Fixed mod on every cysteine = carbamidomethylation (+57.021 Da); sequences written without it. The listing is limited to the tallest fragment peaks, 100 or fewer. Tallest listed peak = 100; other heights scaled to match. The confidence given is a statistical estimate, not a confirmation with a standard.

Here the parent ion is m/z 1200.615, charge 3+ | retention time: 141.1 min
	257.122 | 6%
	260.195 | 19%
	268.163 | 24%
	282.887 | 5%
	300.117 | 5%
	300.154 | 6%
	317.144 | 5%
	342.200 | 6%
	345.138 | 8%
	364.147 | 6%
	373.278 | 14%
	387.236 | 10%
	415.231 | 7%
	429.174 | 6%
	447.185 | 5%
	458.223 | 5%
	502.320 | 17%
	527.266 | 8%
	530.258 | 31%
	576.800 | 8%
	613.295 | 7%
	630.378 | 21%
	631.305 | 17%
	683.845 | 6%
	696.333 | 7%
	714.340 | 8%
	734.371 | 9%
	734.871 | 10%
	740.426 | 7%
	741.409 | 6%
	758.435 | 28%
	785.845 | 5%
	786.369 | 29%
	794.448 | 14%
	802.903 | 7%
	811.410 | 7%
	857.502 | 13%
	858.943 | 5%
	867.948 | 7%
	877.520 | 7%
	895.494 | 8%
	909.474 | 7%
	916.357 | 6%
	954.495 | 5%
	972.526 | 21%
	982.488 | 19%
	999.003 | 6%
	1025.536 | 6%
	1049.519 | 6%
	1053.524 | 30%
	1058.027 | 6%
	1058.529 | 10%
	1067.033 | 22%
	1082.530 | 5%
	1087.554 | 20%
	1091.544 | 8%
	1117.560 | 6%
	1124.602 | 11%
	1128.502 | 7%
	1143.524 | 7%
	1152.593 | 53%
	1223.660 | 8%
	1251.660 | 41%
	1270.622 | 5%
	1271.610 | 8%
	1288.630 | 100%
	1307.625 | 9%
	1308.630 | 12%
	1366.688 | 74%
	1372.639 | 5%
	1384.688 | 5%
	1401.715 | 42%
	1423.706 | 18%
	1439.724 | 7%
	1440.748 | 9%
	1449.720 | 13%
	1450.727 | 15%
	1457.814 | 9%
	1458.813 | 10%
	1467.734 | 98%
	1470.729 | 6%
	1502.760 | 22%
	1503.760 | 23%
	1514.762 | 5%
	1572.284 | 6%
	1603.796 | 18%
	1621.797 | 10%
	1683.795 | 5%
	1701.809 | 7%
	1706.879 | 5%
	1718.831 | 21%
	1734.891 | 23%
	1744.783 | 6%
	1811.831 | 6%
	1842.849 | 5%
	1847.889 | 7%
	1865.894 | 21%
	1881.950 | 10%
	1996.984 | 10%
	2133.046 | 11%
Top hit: ASGEIDGRPVAVVDTPGLFDTTLSNDDVQQELLK
Assignment confidence: 90%
Mods: none
Elemental formula: C155H251N41O57
Theoretical neutral mass: 3598.8003 Da
Share of listed intensity explained: 81%
Cleavages seen: 24 of 33
From protein: AIG1-type G domain-containing protein (A0A671UBE0)
Residues: 533-566
Taxon: Sparus aurata
Neutral mass: 3598.823 Da
Order not fixed by the main ion series: A1-E4, D6-R8, P9-V10, P16-G17, S24-N25, L33-K34
Assigned peaks: 1288.63 y11 | 1467.73 b15 | 1366.69 b14 | 1152.59 b12 | 1401.72 y12 | 1251.66 b13 | 530.26 PGLFD internal | 1053.52 b11 | 786.37 b8 | 758.44 y6 | 268.16 PVA internal | 1503.76 y13 13C | 1734.89 b18 | 1067.03 y19^2 | 1502.76 y13 | 972.53 y8 | 630.38 y5 | 1865.89 y16 | 1718.83 y15 | 1087.55 y9 | 260.20 y2 | 982.49 b10 | 1603.80 y14 | 502.32 y4 | 631.31 PGLFDT internal | 1450.73 b15-H2O 13C | 373.28 y3 | 1449.72 b15-H2O | 857.50 y7 | 1124.60 a12 | 2133.05 y19 | 1621.80 b17 | 1881.95 b19 | 1996.98 b20 | 1058.53 y19-H2O^2 13C | 734.87 b15^2 13C | 734.37 b15^2 | 1271.61 y11-NH3 | 527.27 b11^2 | 345.14 b4 | 1223.66 a13 | 576.80 b12^2 | 740.43 y6-H2O | 415.23 PGLF internal | 1701.81 y15-NH3 | 811.41 b17^2 | 867.95 b18^2 | 1847.89 y16-H2O | 1117.56 y20^2 | 683.85 b14^2 | 741.41 y6-NH3 | 257.12 QQ internal | 1058.03 y19-H2O^2 | 1025.54 a11 | 999.00 b20^2 | 300.15 GEI internal | 364.15 FDT internal | 1049.52 b21^2 | 1270.62 y11-H2O | 858.94 b18-H2O^2 | 954.50 a10 | 1384.69 y12-NH3 | 458.22 b5 | 317.14 a4

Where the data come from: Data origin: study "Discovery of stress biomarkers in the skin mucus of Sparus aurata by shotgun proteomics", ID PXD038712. Derived from Sparus aurata. Conditions of this sample: material: skin mucus; treatment: hypoxia. Proteolytic enzyme: trypsin. The peptides were measured on Q Exactive.